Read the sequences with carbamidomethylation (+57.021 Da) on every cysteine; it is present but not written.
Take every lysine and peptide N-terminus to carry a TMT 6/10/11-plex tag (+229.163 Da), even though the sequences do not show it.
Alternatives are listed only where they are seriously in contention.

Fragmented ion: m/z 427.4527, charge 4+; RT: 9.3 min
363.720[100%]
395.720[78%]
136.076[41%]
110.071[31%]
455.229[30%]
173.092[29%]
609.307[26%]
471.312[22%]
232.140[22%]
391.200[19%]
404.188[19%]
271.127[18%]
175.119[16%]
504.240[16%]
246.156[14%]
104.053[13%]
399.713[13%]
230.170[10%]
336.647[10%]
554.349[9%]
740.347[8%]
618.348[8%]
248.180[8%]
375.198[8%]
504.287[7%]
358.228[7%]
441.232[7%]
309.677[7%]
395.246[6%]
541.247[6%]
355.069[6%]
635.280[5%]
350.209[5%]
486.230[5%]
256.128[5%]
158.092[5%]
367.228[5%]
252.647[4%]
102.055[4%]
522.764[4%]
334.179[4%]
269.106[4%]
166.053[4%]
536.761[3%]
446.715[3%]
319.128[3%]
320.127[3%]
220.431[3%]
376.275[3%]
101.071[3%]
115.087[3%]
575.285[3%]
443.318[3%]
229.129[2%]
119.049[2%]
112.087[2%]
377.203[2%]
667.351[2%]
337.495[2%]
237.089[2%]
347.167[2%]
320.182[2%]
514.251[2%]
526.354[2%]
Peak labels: 175.119 y1+ +R, 246.156 y2+ +A, 375.198 y3+ +E, 504.240 y4+ +E, 635.280 y5+ +M, 367.228 b1+ +H, 504.287 b2+ +H, 252.647 b2++, 667.351 b3+ +Y, 334.179 b3++, 391.200 b4++ +N, 455.229 b5++ +Q, 536.761 b6++ +Y, 158.092 y1-NH3+, 229.129 y2-NH3+, 486.230 y4-H2O+, 446.715 b5-NH3++, 101.071 immonium Q, 102.055 immonium E, 104.053 immonium M, 110.071 immonium H, 112.087 immonium R-NH3, 136.076 immonium Y, 230.170 intact tag
Best hit: HHYNQYMEEAR
Certainty: secure, 99%
Close rivals: none in contention
Calculated monoisotopic mass: 1705.7834 Da
Error: -1.0 ppm
Matched intensity: 35%
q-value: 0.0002
Likely interfering peptide: YTDMHGDGR, 3+, precursor 427.53. Ions: 232.140 y2+, 347.167 y3+, 404.188 y4+, 541.247 y5+, 609.307 b3+, 740.347 b4+

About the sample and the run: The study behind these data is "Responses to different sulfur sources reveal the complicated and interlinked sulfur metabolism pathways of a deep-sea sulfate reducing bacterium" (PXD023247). The specimen is from Oceanidesulfovibrio marinus. Experimental condition: run type: fraction series; strain: CS1; material: cells. Enzymatic digestion was performed using trypsin. Fragmentation was carried out by HCD, with Q Exactive Plus as the instrument.